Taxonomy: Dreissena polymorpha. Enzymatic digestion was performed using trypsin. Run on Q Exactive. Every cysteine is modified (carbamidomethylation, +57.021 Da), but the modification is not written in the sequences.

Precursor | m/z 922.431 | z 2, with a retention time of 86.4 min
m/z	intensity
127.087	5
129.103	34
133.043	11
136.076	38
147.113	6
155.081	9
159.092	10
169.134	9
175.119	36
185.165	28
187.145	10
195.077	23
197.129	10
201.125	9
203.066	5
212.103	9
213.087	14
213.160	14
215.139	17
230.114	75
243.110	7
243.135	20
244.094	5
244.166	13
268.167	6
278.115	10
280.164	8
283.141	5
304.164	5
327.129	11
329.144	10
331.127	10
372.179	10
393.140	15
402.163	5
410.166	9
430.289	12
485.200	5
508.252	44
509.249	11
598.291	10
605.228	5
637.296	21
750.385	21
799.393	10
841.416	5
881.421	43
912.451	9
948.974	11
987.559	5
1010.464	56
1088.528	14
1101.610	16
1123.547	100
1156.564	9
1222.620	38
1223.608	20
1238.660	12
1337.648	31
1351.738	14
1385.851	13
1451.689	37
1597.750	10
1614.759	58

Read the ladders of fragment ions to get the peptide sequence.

Precursor neutral mass is 1842.847 Da (m/z 922.431, charge state 2+).

The y-ion series, read from the C-terminus, with a start of 19.018 (water plus a proton):
y1 175.119: +156.101 = R
y2 304.164: +129.045 = E
y4 508.252: +204.088 = a gap (could be F + G, in either order)
y5 637.296: +129.044 = E
y6 750.385: +113.089 = L/I
y7 881.421: +131.036 = M
y8 1010.464: +129.043 = E
y9 1123.547: +113.083 = L/I
y10 1222.620: +99.073 = V
y11 1337.648: +115.028 = D
y12 1451.689: +114.041 = N
y13 1614.759: +163.070 = Y
The last y ion falls 229.10 short of MH+, which corresponds to a gap (could be Q + T, in either order)

So far the sequence reads [gap 229.10]YNDVLEMLE[gap 204.088]ER, with masses in place of the unread parts. L is written for L/I.

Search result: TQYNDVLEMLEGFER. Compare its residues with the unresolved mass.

TQ accounts for the 229.10 gap (calc. 229.106).
GF accounts for the 204.088 gap (calc. 204.090).
The whole peptide comes to 1842.846 Da, against 1842.847 measured.

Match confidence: firm, 99%
Ion assignments: y1 (175.119) | y2 (304.164) | y4 (508.252) | y5 (637.296) | y6 (750.385) | y7 (881.421) | y8 (1010.464) | y9 (1123.547) | y10 (1222.620) | y11 (1337.648) | y12 (1451.689) | y13 (1614.759) | b2 (230.114) | b2-H2O (212.103) | b2-NH3 (213.087) | b5-NH3 (605.228) | internal VL-CO (185.165) | internal VL (213.160) | internal LE-CO (215.139) | internal LE (243.135) | internal YN (278.115) | internal NDV (329.144) | internal YND (393.140) | immonium Y (136.076)